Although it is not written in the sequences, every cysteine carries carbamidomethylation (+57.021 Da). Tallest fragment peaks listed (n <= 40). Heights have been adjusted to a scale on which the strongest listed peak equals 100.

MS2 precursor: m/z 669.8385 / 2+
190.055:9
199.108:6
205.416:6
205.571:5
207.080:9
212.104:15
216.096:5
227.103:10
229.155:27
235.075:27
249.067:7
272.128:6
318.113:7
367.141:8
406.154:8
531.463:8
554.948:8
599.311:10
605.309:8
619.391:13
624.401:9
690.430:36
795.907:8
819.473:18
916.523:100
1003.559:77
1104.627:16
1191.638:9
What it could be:
1. M(+15.99)STSPEAFLALR (0.99)
PTMs: oxidation on M1 | Molecular formula: C58H95N15O19S | Calculated mass: 1337.6649 Da | Precursor mass error: -1.9 ppm | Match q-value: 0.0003 | From protein: DNA-dependent protein kinase catalytic subunit (PRKDC, P78527) | Residues: 3890-3901 | Protein's organism: Homo sapiens | Precursor neutral mass: 1337.662 Da
Peak annotations:
190.055:9 [?]
199.108:6 [int. PE-CO]
205.416:6 [?]
205.571:5 [?]
207.080:9 [a2]
212.104:15 [?]
216.096:5 [?]
227.103:10 [int. PE]
229.155:27 [?]
235.075:27 [b2]
249.067:7 [?]
272.128:6 [?]
318.113:7 [b3-H2O]
367.141:8 [?]
406.154:8 [?]
531.463:8 [?]
554.948:8 [?]
599.311:10 [?]
605.309:8 [?]
619.391:13 [y5]
624.401:9 [?]
690.430:36 [y6]
795.907:8 [?]
819.473:18 [y7]
916.523:100 [y8]
1003.559:77 [y9]
1104.627:16 [?]
1191.638:9 [y11]

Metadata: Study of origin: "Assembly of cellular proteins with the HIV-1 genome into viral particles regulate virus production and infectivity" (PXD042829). organism=Homo sapiens. Sample conditions: strain: Jurkat Flp-In T-REx; material: GFP-trap immunoprecipitate from cell lysate. Protease used: trypsin. Instrument of acquisition: Q Exactive. Multiply charged fragments may be listed at their singly charged m/z, since the data were charge-deconvoluted.